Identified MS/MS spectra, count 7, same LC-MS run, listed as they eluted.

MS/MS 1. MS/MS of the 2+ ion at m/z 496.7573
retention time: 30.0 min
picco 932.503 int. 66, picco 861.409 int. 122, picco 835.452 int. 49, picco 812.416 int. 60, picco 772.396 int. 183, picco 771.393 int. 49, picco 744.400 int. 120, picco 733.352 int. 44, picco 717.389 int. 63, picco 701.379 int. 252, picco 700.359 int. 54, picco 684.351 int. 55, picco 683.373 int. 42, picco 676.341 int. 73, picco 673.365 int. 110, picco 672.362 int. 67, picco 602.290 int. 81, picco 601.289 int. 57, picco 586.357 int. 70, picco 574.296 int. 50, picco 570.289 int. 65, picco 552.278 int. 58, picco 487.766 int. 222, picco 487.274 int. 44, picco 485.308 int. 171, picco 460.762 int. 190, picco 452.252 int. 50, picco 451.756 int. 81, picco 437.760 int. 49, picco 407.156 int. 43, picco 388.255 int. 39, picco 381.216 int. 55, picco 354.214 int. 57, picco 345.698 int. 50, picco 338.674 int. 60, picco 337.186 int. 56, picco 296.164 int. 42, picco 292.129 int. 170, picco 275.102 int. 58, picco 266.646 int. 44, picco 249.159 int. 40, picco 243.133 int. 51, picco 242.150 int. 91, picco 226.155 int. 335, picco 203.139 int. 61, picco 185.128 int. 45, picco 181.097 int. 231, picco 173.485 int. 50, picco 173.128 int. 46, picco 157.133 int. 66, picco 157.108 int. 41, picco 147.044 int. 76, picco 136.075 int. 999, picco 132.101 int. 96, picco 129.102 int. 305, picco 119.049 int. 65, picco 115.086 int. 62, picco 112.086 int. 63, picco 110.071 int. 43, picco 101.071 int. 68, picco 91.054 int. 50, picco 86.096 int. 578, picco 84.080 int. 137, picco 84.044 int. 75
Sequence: YQDTPKQI, confident, 99%
Molecular formula: C44H69N11O15
Explained intensity: 52%
Protein match: Nucleolar protein 16 (NOP16, Q9Y3C1)
Order taken from the database: Y1-Q2
Ions assigned:
84.044	Q-NH3 immonium
84.080	K-NH3 immonium
86.096	L/I immonium
101.071	Q immonium
132.101	y1
136.075	Y immonium
226.155	int PK
242.150	y2-H2O
243.133	y2-NH3
275.102	b2-NH3
292.129	b2
354.214	int PKQ
388.255	y3
407.156	b3
485.308	y4
586.357	y5
683.373	y6-H2O
684.351	y6-NH3
701.379	y6
733.352	b6
812.416	y7-NH3
861.409	b7

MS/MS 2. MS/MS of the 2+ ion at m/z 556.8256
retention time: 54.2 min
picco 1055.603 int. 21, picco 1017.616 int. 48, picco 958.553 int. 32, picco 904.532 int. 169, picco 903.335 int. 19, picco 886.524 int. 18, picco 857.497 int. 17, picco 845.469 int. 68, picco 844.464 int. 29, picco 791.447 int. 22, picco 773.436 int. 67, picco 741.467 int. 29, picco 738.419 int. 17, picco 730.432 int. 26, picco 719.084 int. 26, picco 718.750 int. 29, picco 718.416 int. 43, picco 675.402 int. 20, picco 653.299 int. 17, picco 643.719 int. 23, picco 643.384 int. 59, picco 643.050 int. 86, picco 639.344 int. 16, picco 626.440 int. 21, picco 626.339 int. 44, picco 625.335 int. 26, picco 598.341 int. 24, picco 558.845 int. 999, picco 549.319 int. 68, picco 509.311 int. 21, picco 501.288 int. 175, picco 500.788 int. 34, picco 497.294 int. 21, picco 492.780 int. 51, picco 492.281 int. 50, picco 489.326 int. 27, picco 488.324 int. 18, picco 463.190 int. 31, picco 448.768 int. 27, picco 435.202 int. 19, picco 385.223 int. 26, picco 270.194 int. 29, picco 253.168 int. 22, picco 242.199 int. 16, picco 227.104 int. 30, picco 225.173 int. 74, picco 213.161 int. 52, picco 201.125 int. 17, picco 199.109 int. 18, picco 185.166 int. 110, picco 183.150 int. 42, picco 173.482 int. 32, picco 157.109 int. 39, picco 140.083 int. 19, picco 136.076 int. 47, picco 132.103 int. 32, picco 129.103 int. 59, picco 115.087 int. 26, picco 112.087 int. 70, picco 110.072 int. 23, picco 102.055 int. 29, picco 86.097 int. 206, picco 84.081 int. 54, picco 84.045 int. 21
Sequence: RLPEELRSL, probable, 90%
Molecular formula: C48H85N15O15
Explained intensity: 14%
Protein match: Tyrosine-protein kinase BAZ1B (BAZ1B, Q9UIG0)
Order taken from the database: R1-L2, P3-E5, R7-S8
Ions assigned:
84.045	E-H2O immonium
86.097	L/I immonium
102.055	E immonium
112.087	R-NH3 immonium
132.103	y1
201.125	y2-H2O
242.199	a2
253.168	b2-NH3
270.194	b2
488.324	y4
625.335	b5
738.419	b6

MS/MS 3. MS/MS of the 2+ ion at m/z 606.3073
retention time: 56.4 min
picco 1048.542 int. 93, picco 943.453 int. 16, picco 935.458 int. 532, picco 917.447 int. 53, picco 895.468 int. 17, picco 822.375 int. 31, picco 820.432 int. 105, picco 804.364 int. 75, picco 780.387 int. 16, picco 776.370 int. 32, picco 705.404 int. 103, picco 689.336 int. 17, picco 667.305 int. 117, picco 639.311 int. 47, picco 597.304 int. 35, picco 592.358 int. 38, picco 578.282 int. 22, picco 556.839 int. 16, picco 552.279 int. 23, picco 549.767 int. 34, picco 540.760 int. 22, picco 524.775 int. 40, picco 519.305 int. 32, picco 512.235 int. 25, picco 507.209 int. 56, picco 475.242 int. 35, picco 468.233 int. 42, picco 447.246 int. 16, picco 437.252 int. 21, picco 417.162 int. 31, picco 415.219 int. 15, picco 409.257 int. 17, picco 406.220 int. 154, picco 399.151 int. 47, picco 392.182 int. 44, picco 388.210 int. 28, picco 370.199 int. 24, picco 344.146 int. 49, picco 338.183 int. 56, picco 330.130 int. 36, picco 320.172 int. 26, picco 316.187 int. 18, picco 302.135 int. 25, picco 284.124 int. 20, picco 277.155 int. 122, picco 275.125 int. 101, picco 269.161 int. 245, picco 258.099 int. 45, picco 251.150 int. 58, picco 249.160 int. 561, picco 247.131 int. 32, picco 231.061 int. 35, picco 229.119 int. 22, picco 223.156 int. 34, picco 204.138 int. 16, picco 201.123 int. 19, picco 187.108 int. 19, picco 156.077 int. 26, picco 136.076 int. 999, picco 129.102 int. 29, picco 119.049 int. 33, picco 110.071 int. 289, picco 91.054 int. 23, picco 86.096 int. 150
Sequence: YLDDVSLHHL, confident, 99%
Molecular formula: C55H82N14O17
Explained intensity: 84%
Protein match: Protein MON2 homolog (MON2, Q7Z3U7)
Order taken from the database: V5-S6
Ions assigned:
86.096	L/I immonium
110.071	H immonium
136.076	Y immonium
187.108	int VS
201.123	int SL
229.119	int LD
231.061	int DD
247.131	int HH-CO
249.160	a2
251.150	y2-H2O
269.161	y2
275.125	int HH
277.155	b2
284.124	int DVS-H2O
302.135	int DVS
320.172	int SLH-H2O
330.130	int DDV
338.183	int SLH
344.146	int LDD
388.210	y3-H2O
392.182	b3
406.220	y3
415.219	int DVSL
417.162	int DDVS
437.252	int VSLH
468.233	y8++
475.242	int SLHH
507.209	b4
519.305	y4
524.775	y9++
540.760	b9++
597.304	parent-H2O++
705.404	y6
820.432	y7
917.447	y8-H2O
935.458	y8
943.453	b8
1048.542	y9

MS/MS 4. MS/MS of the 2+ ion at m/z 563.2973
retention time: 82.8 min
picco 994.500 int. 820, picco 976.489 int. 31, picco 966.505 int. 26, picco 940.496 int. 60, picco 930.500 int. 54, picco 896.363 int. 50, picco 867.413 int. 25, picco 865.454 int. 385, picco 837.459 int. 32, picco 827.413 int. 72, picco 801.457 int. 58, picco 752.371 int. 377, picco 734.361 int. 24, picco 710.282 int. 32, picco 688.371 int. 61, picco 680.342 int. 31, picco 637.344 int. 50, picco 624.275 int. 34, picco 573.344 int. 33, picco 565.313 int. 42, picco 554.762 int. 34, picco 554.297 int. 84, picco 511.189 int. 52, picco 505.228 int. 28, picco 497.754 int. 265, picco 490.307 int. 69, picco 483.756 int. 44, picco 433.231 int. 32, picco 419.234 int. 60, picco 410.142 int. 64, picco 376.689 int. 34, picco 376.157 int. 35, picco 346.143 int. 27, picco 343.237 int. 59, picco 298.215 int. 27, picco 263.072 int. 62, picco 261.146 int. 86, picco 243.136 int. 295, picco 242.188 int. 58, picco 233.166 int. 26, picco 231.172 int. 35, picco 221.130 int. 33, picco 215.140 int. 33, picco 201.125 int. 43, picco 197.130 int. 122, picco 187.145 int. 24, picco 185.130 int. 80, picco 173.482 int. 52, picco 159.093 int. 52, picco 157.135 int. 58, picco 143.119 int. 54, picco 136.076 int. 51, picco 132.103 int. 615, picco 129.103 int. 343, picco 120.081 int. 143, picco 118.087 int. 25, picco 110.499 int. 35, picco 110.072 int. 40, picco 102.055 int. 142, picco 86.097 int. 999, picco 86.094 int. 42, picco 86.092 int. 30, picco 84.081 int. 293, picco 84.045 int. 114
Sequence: KLTFM[Oxidation]DLEL, confident, 99%
Molecular formula: C51H84N10O16S
Explained intensity: 78%
Protein match: Structural maintenance of chromosomes flexible hinge domain-containing protein 1 (SMCHD1, A6NHR9)
Order taken from the database: K1-L2
Ions assigned:
84.045	E-H2O immonium
84.081	K-NH3 immonium
86.097	L/I immonium
102.055	E immonium
120.081	F immonium
132.103	y1
187.145	int LT-CO
197.130	int LT-H2O
215.140	int LT
242.188	b2
243.136	y2-H2O
261.146	y2
263.072	int M[Oxidation]D
343.237	b3
376.157	int M[Oxidation]DL
376.689	b6++
410.142	int FM[Oxidation]D
433.231	b7++
490.307	b4
497.754	b8++
511.189	int TFM[Oxidation]D
554.297	parent-H2O++
573.344	b5-CH4SO
637.344	b5
688.371	b6-CH4SO
734.361	b6-H2O
752.371	b6
801.457	b7-CH4SO
837.459	a7
865.454	b7
930.500	b8-CH4SO
966.505	a8
976.489	b8-H2O
994.500	b8
Apparently also in the isolation window: ALLFDNRYL/2 at m/z 562.81, with b2 185.130, b3 298.215, y4 565.313, y5 680.342, y6 827.413, y7 940.496

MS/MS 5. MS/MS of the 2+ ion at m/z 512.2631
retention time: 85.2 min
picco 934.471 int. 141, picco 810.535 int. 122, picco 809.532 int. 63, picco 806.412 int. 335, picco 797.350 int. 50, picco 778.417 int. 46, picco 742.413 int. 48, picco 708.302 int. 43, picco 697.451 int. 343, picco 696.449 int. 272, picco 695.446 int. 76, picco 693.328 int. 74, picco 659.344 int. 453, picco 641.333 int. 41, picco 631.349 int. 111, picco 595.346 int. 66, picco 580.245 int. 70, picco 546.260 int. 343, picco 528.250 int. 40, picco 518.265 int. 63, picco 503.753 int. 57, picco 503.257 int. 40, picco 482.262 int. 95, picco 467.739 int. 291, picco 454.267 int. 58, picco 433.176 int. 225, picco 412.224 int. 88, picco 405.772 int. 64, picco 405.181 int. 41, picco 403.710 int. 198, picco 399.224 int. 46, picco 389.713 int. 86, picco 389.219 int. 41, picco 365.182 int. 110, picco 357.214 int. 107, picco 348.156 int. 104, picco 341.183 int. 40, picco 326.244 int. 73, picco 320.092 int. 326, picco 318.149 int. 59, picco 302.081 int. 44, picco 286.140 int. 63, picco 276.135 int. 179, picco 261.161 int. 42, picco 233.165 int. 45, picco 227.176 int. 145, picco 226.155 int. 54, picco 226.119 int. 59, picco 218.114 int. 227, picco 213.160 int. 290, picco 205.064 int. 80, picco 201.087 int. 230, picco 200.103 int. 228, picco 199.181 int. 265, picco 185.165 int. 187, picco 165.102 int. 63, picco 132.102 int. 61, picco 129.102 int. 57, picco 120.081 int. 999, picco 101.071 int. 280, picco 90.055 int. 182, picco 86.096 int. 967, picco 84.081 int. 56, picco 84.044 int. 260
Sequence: LLDGM[Oxidation]IFQA, confident, 99%
Molecular formula: C46H74N10O14S
Explained intensity: 70%
Protein match: WASH complex subunit 4 (WASHC4, Q2M389)
Order taken from the database: D3-G4
Ions assigned:
84.044	Q-NH3 immonium
86.096	L/I immonium
90.055	y1
101.071	Q immonium
120.081	F immonium
199.181	a2
200.103	y2-H2O
201.087	y2-NH3
205.064	int GM[Oxidation]
218.114	y2
227.176	b2
233.165	int IF-CO
261.161	int IF
276.135	int FQ
286.140	int LDG
318.149	int GM[Oxidation]I
320.092	int DGM[Oxidation]
348.156	y3-NH3
365.182	y3
389.219	int IFQ
399.224	b4
433.176	int LDGM[Oxidation]
482.262	b5-CH4SO
503.257	parent-H2O++
503.753	parent-NH3++
518.265	a5
528.250	b5-H2O
546.260	b5
595.346	b6-CH4SO
631.349	a6
641.333	b6-H2O
659.344	b6
742.413	b7-CH4SO
778.417	a7
797.350	y7
806.412	b7
934.471	b8

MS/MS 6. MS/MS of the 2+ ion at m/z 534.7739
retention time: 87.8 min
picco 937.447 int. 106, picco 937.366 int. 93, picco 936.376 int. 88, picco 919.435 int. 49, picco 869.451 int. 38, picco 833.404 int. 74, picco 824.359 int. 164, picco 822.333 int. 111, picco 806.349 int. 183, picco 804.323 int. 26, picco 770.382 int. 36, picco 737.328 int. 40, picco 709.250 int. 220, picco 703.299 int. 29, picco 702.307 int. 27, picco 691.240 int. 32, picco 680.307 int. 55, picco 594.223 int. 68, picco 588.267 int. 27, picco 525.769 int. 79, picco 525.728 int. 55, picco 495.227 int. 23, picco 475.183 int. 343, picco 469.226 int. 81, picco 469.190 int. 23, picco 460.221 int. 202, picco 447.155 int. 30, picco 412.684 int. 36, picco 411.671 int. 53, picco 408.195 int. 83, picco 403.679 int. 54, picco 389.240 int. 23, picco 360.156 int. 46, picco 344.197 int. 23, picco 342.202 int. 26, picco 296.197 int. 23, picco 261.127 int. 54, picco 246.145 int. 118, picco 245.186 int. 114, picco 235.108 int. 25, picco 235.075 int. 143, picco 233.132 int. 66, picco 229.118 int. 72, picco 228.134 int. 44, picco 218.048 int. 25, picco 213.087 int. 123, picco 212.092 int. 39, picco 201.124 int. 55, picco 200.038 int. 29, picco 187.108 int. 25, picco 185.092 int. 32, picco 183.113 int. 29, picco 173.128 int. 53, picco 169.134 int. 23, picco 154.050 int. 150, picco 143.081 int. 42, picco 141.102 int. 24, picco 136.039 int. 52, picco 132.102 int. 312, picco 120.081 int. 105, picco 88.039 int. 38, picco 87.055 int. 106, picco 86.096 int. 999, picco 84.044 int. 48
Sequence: M[Oxidation]LFSGQGSLL, confident, 99%
Molecular formula: C47H77N11O15S
Explained intensity: 48%
Protein match: Transmembrane protein 33 (TMEM33, P57088)
Order taken from the database: M1-L2, G5-Q6
Ions assigned:
84.044	Q-NH3 immonium
86.096	L/I immonium
120.081	F immonium
132.102	y1
173.128	int SL-CO
183.113	int SL-H2O
201.124	int SL
233.132	a2
235.108	int FS
245.186	y2
261.127	b2
344.197	b3-CH4SO
389.240	y4
408.195	b3
495.227	b4
525.769	parent-H2O++
680.307	b6
737.328	b7
806.349	b8-H2O
824.359	b8
919.435	b9-H2O
937.447	b9
Apparently also in the isolation window: SM[Oxidation]PDFDLNL/2 at m/z 534.24, with b2 235.075, y2 246.145, b4 447.155, b5 594.223, b6 709.250, b7 822.333, y7 833.404, b8 936.376

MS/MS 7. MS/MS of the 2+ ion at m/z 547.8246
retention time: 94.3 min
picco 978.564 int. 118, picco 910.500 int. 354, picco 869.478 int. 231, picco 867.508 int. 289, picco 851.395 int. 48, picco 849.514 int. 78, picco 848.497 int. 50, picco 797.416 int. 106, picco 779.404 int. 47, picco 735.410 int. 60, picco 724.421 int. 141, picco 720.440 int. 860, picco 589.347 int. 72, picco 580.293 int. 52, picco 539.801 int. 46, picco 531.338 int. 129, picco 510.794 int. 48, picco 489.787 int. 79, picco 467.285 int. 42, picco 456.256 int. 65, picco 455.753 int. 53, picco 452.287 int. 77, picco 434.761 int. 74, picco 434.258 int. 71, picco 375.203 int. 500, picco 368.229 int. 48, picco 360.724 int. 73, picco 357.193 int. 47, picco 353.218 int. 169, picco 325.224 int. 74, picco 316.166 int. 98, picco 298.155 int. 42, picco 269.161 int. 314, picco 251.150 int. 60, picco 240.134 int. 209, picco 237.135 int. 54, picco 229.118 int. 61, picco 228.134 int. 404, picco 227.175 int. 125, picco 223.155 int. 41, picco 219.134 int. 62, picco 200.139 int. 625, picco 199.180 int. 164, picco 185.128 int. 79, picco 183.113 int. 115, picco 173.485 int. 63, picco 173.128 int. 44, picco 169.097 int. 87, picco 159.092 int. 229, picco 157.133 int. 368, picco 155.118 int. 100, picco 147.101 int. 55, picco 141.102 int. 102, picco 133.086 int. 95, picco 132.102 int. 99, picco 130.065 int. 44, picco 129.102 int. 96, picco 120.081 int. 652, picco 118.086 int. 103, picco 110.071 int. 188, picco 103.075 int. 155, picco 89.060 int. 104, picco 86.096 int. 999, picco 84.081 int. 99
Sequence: NLFPAALVHL, probable, 95%
Molecular formula: C53H83N13O12
Explained intensity: 65%
Protein match: Tether containing UBX domain for GLUT4 (ASPSCR1, Q9BZE9)
Order taken from the database: N1-L2, P4-L7
Ions assigned:
86.096	L/I immonium
110.071	H immonium
120.081	F immonium
132.102	y1
141.102	int PA-CO
157.133	int AL-CO
169.097	int PA
185.128	int AL
200.139	a2
228.134	b2
237.135	int VH
240.134	int PAA
251.150	y2-H2O
269.161	y2
316.166	int FPA
353.218	int PAAL
357.193	b3-H2O
360.724	y7++
368.229	y3
375.203	b3
434.258	y8++
434.761	y8++ isotope
452.287	int PAALV
589.347	int PAALVH
720.440	y7
867.508	y8

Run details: Source organism: Homo sapiens. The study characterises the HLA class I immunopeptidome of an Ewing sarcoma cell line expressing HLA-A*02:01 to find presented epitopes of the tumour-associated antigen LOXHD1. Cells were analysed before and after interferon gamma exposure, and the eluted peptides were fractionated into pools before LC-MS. The sample: run type: fraction series; strain: SK-N-MC expressing HLA-A*02:01; material: cells; health: Ewing sarcoma; treatment: interferon gamma; dose: 100 IU/mL; time: 24 h; extract: HLA class I peptides (bb7.2 immunoprecipitation); fraction: 1. These peptides were analyzed without prior protease digestion. Measured on Orbitrap Fusion (HCD).